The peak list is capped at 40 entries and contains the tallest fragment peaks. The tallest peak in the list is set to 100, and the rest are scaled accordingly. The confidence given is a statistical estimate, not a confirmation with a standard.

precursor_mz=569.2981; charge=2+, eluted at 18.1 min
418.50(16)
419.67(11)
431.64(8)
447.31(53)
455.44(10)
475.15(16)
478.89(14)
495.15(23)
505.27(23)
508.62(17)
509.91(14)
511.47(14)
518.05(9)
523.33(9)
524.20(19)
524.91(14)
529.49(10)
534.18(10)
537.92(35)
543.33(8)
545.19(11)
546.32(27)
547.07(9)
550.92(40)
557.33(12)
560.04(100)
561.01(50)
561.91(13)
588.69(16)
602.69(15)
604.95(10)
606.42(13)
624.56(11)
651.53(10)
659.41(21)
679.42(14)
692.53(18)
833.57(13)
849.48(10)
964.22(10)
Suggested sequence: EDAYIAATRK [99%]
Mods: none | Elemental formula: C49H80N14O17 | Theoretical neutral mass: 1136.5826 Da | Matched intensity: 28% | Bond coverage: 4 of 9 | Protein's organism: Desulfovibrio falkowii | Precursor neutral mass: 1136.582 Da | Residues whose order the peaks leave open: E1-D2, A3-Y4, A7-K10
Fragment ions: y_8(2+) (447.31); y_4 (475.15); y_5 (546.32); precursor-H2O(2+) (560.04); y_6 (659.41)

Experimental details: The sample material stems from Desulfovibrio falkowii. Sample conditions: strain: G11 (DSM 7057); material: cells; medium: heterotrophic (acetate/H2/CO2/sulphate); time: late exponential phase. The sample was digested using trypsin. Mass spectrometer LTQ Orbitrap, fragmentation CID. Low-resolution MS/MS; allow 0.5 m/z on fragment masses.